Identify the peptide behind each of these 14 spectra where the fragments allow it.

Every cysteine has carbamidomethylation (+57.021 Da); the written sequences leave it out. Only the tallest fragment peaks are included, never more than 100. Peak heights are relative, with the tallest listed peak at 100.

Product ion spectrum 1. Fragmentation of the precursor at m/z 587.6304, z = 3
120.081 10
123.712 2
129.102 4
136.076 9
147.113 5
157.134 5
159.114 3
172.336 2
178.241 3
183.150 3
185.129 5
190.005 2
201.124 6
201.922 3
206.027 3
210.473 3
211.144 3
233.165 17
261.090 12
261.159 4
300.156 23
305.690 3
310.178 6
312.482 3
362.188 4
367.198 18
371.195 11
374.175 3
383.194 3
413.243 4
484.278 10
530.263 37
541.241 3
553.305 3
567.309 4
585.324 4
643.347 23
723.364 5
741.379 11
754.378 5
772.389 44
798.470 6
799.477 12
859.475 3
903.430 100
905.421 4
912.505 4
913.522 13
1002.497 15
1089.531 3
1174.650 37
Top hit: IADIATSSVMELYGYK (very high, 99%)
Fragment matches:
y(7) 903.430
y(6) 772.389
y(4) 530.263
y(5) 643.347
b(3) 300.156
y(3) 367.198
y(8) 1002.497
ME internal 261.090
b(8)-H2O 741.379
ADIA internal 371.195
b(5) 484.278
immonium Y 136.076
y(2) 310.178
a(2) 157.134
b(2) 185.129
y(6)-H2O 754.378
y(1) 147.113
y(1)-H2O 129.102
b(6) 585.324
b(4) 413.243
y(9) 1089.531
MEL internal 374.175

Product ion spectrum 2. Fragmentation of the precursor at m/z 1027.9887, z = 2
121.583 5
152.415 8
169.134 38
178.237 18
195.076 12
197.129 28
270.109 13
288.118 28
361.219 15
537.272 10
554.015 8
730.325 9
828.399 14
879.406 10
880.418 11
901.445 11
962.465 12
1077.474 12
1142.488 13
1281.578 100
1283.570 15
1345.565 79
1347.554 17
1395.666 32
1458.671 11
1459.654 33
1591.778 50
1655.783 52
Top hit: ETGLPVIGFDM(+15.99)GGTSTDVSR (high, 90%)
Fragment matches:
y(13) 1345.565
b(3) 288.118
y(3) 361.219
b(3)-H2O 270.109
y(11)-CH4SO 1077.474
y(9) 879.406

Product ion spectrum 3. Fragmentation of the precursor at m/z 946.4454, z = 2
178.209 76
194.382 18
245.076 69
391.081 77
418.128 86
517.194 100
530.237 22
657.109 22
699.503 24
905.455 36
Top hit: (+42.01)-MEDVLDEIVSSEDLQK (low, 60%)
Fragment matches:
b(4) 517.194
b(3) 418.128
ED internal 245.076
y(8) 905.455

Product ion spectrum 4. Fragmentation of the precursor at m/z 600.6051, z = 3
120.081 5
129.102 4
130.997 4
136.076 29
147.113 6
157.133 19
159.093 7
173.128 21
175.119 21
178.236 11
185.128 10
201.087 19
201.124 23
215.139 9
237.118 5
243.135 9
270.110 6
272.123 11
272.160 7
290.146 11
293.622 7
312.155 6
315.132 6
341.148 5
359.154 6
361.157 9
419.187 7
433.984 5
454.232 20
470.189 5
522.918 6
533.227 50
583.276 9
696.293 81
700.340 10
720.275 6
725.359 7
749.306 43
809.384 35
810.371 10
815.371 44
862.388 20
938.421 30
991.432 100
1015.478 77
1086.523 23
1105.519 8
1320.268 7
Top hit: DGCRPYIEIYNEDR (very high, 99%)
Fragment matches:
b(8) 991.432
y(5) 696.293
y(4) 533.227
b(6) 749.306
y(6) 809.384
y(7) 938.421
immonium Y 136.076
y(1) 175.119
b(7) 862.388
y(2) 290.146
IE-CO internal 215.139
IE internal 243.135
b(5)(2+) 293.622
y(11)-H2O(2+) 725.359
y(3) 419.187

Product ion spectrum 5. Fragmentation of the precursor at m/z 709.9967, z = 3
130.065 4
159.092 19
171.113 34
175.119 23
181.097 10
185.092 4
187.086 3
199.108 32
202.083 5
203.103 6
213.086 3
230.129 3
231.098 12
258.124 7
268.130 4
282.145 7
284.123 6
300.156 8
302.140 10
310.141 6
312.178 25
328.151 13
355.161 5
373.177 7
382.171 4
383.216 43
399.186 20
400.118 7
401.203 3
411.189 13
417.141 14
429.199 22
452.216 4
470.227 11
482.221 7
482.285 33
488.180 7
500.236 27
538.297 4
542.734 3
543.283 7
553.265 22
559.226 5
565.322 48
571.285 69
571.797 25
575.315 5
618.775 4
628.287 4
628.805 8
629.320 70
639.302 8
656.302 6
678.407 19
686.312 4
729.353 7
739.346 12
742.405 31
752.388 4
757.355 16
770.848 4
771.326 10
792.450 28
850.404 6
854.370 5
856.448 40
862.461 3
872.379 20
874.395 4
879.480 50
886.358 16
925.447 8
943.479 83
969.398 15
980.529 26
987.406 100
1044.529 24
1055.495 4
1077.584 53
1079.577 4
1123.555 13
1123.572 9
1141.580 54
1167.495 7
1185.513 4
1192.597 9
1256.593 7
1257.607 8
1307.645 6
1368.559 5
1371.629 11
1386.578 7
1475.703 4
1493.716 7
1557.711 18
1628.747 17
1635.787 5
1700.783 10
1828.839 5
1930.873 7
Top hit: TPTEAAWDDPTSNIM(+15.99)VAHR (very high, 98%)
Fragment matches:
b(9) 987.406
y(8) 943.479
y(5) 629.320
y(10) 1141.580
y(10)-CH4SO 1077.584
y(8)-CH4SO 879.480
y(5)-CH4SO 565.322
y(3) 383.216
y(7) 856.448
a(2) 171.113
y(4) 482.285
b(2) 199.108
y(6) 742.405
y(7)-CH4SO 792.450
b(5) 500.236
y(9)-CH4SO 980.529
y(2) 312.178
y(9) 1044.529
y(1) 175.119
b(4) 429.199
b(6)-H2O 553.265
b(8) 872.379
PTEA internal 399.186
immonium W 159.092
y(6)-CH4SO 678.407
y(13) 1557.711
y(14) 1628.747
b(7) 757.355
b(9)-H2O 969.398
WDD internal 417.141
b(4)-H2O 411.189
PTE internal 328.151
b(7)-H2O 739.346
TE internal 231.098
PTEAA internal 470.227
y(12) 1371.629
b(2)-H2O 181.097
y(10)-H2O 1123.572
b(3) 300.156
y(11)(2+) 628.805
b(11)-H2O 1167.495
y(11) 1256.593
b(3)-H2O 282.145
AW internal 258.124
b(5)-H2O 482.221
a(7) 729.353
y(13)-CH4SO 1493.716
AWDD internal 488.180
b(13) 1386.578
PTE-H2O internal 310.141
y(15)(2+) 850.404
PTEAAW internal 656.302
y(12)-CH4SO 1307.645
TE-CO internal 203.103
y(16) 1828.839
b(13)-H2O 1368.559
SN internal 202.083
y(15)-CH4SO 1635.787
b(8)-H2O 854.370
b(11) 1185.513
y(13)-NH3(2+) 770.848
DP-CO internal 185.092
DP internal 213.086
AW-CO internal 230.129
a(4) 401.203

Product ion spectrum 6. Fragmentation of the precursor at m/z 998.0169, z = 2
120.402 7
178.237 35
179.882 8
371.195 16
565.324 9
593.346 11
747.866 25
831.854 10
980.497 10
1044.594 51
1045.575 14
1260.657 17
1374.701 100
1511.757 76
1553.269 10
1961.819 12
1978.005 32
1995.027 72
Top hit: ELQIHNTDGQQQTTILR (high, 90%)
Fragment matches:
y(12) 1374.701
y(13) 1511.757
parent 1995.027
y(9) 1044.594
y(13)-NH3(2+) 747.866
y(11) 1260.657
b(3) 371.195

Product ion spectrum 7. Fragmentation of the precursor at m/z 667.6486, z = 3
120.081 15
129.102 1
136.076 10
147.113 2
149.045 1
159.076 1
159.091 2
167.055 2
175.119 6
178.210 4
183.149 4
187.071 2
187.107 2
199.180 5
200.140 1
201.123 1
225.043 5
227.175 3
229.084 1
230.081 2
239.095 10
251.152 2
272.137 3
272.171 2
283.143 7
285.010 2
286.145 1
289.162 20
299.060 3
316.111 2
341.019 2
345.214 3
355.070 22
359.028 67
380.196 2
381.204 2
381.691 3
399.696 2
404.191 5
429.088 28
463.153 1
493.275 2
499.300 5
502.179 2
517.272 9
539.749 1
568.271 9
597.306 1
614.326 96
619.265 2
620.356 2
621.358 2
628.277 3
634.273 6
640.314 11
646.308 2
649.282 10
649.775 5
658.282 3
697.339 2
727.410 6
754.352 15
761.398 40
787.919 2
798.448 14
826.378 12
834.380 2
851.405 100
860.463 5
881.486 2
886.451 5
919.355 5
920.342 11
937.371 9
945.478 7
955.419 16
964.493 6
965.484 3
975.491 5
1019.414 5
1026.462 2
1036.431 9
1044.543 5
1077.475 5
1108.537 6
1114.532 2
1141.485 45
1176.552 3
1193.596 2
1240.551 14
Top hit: LHELM(+15.99)GEEADVFPIDNR (very high, 99%)
Fragment matches:
y(5) 614.326
b(10) 1141.485
y(6) 761.398
y(2) 289.162
b(8) 955.419
immonium F 120.081
b(11) 1240.551
b(7) 826.378
b(5) 640.314
y(4) 517.272
y(1) 175.119
y(8) 975.491
y(3) 404.191
y(7) 860.463
y(2)-NH3 272.137
b(11)-CH4SO 1176.552
y(6)(2+) 381.204
b(3) 380.196
b(2) 251.152
b(6) 697.339
b(9) 1026.462
b(4) 493.275
y(5)-NH3 597.306
M(+15.99)GEE internal 463.153

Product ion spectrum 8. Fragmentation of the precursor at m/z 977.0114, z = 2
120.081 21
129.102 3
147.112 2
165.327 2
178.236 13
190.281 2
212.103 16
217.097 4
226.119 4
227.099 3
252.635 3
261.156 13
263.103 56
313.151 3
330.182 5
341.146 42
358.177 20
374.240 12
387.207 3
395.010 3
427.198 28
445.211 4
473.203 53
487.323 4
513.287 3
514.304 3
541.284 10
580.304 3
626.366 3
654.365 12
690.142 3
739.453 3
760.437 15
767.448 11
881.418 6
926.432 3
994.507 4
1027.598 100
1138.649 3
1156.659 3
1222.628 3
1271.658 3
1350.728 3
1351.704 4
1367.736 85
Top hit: (-17.03)-QVFDLPNEPGLCLLLNK (very high, 99%)
Fragment matches:
y(9) 1027.598
y(12) 1367.736
FD internal 263.103
b(4) 473.203
b(3)-NH3 341.146
immonium F 120.081
b(3) 358.177
PN internal 212.103
y(6) 760.437
y(2) 261.156
y(3) 374.240
PGLCLL internal 654.365
PGLCL internal 541.284
a(3) 330.182
y(4) 487.323
a(4) 445.211
y(9)(2+) 514.304
LCL internal 387.207
y(1)-H2O 129.102
b(8) 926.432
y(1) 147.112

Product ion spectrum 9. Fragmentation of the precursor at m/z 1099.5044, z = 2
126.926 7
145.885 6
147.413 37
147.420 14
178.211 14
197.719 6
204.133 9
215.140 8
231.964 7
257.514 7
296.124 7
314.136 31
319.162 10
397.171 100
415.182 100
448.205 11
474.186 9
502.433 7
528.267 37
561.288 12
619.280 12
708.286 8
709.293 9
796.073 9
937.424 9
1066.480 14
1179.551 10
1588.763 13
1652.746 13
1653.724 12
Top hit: (+42.01)-STTTITDEQLETM(+15.99)QIEDGK (high, 90%)
Fragment matches:
b(4)-H2O 415.182
b(5)-H2O 528.267
b(3)-H2O 314.136
y(9) 1066.480
y(14) 1652.746
y(5) 561.288
y(4) 448.205
y(10) 1179.551
y(3) 319.162
y(8) 937.424
TDEQ internal 474.186
y(2) 204.133
TI internal 215.140

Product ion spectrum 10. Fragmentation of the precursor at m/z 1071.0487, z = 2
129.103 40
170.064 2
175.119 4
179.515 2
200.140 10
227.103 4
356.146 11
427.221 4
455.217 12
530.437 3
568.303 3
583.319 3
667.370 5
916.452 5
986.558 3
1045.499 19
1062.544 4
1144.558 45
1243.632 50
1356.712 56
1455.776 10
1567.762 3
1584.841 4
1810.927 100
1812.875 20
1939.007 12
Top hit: MAKPEEVLVVENENGEVVR (very high, 99%)
Fragment matches:
y(16) 1810.927
y(12) 1356.712
y(11) 1243.632
y(10) 1144.558
y(9) 1045.499
y(17) 1939.007
PEEV internal 455.217
PEE internal 356.146
y(13) 1455.776
AK internal 200.140
y(8) 916.452
PEEVLV internal 667.370
y(14) 1584.841
PE internal 227.103
y(1) 175.119
parent-NH3(2+) 1062.544
PEEVL internal 568.303

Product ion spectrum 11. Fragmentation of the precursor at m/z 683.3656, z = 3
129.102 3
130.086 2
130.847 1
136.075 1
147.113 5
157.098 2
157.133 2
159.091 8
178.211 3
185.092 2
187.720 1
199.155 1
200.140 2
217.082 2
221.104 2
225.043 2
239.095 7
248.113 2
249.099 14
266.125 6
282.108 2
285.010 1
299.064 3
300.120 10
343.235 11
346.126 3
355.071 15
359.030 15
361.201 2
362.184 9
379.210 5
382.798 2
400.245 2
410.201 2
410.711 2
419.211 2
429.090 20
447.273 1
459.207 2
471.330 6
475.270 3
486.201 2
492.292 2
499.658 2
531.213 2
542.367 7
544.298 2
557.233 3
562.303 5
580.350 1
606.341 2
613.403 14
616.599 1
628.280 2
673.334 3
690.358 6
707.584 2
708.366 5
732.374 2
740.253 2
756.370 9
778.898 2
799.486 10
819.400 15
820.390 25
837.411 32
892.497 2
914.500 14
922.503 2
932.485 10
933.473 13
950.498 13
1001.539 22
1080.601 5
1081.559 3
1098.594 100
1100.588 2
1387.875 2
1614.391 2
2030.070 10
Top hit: QHLLSEELPSDWAAKPVK (very high, 99%)
Fragment matches:
y(10) 1098.594
b(7) 837.411
b(7)-NH3 820.390
y(9) 1001.539
b(7)-H2O 819.400
y(8) 914.500
b(2)-NH3 249.099
y(6) 613.403
b(8) 950.498
b(8)-NH3 933.473
y(3) 343.235
PSD internal 300.120
y(7) 799.486
b(8)-H2O 932.485
b(3)-NH3 362.184
immonium W 159.091
y(5) 542.367
b(2) 266.125
y(4) 471.330
b(6)-H2O 690.358
y(1) 147.113
b(3) 379.210
b(6) 708.366
b(5)-NH3 562.303
SEE internal 346.126
y(1)-H2O 129.102
y(10)-NH3 1081.559
b(4)-NH3 475.270
PSDWA internal 557.233
b(2)-H2O 248.113
PSDW internal 486.201
a(8) 922.503
LSEE internal 459.207
y(1)-NH3 130.086
b(7)-H2O(2+) 410.201
AK internal 200.140
y(14)(2+) 778.898
b(4) 492.292
b(7)(2+) 419.211
y(11)(2+) 606.341
PS-CO internal 157.098
y(7)(2+) 400.245
PS internal 185.092
PSD-H2O internal 282.108
SE internal 217.082
b(3)-H2O 361.201

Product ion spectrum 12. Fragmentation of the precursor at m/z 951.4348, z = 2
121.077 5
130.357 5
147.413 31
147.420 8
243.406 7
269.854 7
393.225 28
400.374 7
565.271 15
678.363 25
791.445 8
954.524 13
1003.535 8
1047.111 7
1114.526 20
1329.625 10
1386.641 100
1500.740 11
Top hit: ACGNLGNTCYLLGDFAR (high, 90%)
Fragment matches:
y(12) 1386.641
y(3) 393.225
y(6) 678.363
y(9) 1114.526
y(5) 565.271
y(11) 1329.625
y(7) 791.445

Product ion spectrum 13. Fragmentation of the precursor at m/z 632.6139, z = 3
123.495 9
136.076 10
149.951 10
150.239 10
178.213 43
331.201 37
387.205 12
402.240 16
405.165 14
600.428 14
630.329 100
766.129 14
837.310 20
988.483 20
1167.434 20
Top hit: TM(+15.99)SHSNYAGSDVPMAPSK (high, 90%)
Fragment matches:
y(6) 630.329
y(3) 331.201
b(11) 1167.434
y(10) 988.483
b(7) 837.310
y(4) 402.240
immonium Y 136.076

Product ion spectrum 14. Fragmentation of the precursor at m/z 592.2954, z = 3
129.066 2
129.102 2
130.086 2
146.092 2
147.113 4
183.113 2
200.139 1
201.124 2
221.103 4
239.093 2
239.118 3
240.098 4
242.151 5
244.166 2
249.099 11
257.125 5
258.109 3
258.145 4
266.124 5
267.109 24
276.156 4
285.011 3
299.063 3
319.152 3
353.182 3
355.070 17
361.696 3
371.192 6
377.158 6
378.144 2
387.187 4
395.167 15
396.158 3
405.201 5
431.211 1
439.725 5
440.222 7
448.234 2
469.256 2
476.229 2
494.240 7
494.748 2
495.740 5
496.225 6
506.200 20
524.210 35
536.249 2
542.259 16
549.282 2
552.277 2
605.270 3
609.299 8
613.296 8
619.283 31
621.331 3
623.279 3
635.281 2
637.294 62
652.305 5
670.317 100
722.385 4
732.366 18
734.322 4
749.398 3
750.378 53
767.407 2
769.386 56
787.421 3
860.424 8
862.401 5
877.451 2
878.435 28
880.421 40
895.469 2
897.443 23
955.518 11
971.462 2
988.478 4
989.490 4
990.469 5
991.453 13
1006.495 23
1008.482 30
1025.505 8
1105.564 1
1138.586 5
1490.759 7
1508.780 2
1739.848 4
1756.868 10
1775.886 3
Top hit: EHQELLQQVGAHEEK (very high, 99%)
Fragment matches:
y(6) 670.317
b(5) 637.294
y(7) 769.386
b(6) 750.378
y(8)-NH3 880.421
b(4) 524.210
b(5)-H2O 619.283
y(9)-NH3 1008.482
b(7) 878.435
b(2) 267.109
y(8) 897.443
b(8) 1006.495
b(4)-H2O 506.200
b(6)-H2O 732.366
y(4) 542.259
b(3) 395.167
b(2)-H2O 249.099
b(7)-H2O 860.424
y(9) 1025.505
a(5) 609.299
y(5) 613.296
y(8)-H2O(2+) 440.222
y(13)-H2O 1490.759
QEL internal 371.192
b(3)-H2O 377.158
b(7)(2+) 439.725
y(10) 1138.586
QQ internal 257.125
HQ internal 266.124
LQ internal 242.151
y(3) 405.201
y(6)-H2O 652.305
y(3)-H2O 387.187
QE-H2O internal 240.098
a(6) 722.385
y(2) 276.156
y(1) 147.113
b(8)-H2O 13C 989.490
y(2)-H2O 258.145
b(8)-H2O 988.478
QEL-H2O internal 353.182
QE internal 258.109
b(5)(2+) 319.152
y(1)-H2O 129.102
b(8)-H2O(2+) 494.748
y(1)-NH3 130.086
GA internal 129.066
b(3)-NH3 378.144
y(14)(3+) 549.282
y(13) 1508.780
b(9) 1105.564
b(7)-NH3(2+) 431.211

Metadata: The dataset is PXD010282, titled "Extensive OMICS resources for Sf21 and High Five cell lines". Species in the dataset: Spodoptera frugiperda and Trichoplusia ni. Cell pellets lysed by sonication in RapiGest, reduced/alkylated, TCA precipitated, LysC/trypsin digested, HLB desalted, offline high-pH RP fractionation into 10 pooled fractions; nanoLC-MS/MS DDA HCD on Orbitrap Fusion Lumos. The digestion used trypsin. Fragment m/z values are singly charged equivalents where a charge could be assigned, and as recorded otherwise.